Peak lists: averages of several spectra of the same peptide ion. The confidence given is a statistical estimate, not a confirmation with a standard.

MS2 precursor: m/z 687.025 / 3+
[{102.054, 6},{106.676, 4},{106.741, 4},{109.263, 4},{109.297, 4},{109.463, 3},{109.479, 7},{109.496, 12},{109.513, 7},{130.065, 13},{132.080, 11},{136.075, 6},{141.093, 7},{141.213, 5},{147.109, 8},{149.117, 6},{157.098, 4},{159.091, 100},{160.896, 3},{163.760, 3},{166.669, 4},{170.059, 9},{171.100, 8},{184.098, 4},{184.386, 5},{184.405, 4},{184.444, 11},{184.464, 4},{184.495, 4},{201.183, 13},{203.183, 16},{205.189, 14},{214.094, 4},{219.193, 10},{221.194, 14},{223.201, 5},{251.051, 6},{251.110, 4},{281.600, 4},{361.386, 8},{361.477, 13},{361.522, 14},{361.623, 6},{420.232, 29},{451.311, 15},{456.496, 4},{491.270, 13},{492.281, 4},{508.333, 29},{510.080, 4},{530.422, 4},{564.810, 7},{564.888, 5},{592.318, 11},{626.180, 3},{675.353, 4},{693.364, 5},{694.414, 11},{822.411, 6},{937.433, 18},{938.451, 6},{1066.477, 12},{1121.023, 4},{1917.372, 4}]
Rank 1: (+304.21)-DATTEDELWWGK(+304.21)
Probability: 99%
Competing matches: none in contention
Modified residues: an iTRAQ 8-plex tag on the N-terminus and an iTRAQ 8-plex tag on K12
Explained intensity: 45%
Cleavages seen: 10 of 11
Protein's organism: Arabidopsis thaliana
Order taken from the database: L8-W9
Fragment annotation: 159.091 imm W | 420.232 b_1 | 508.333 y_2 | 937.433 b_6 | 451.311 y_1 | 491.270 b_2 | 1066.477 b_7 | 592.318 b_3 | 694.414 y_3 | 938.451 b_6 isotope | 822.411 b_5 | 102.054 imm E | 693.364 b_4 | 675.353 b_4-18 | 492.281 b_2 isotope

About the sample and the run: Species sampled: Arabidopsis thaliana. Fragmentation | HCD.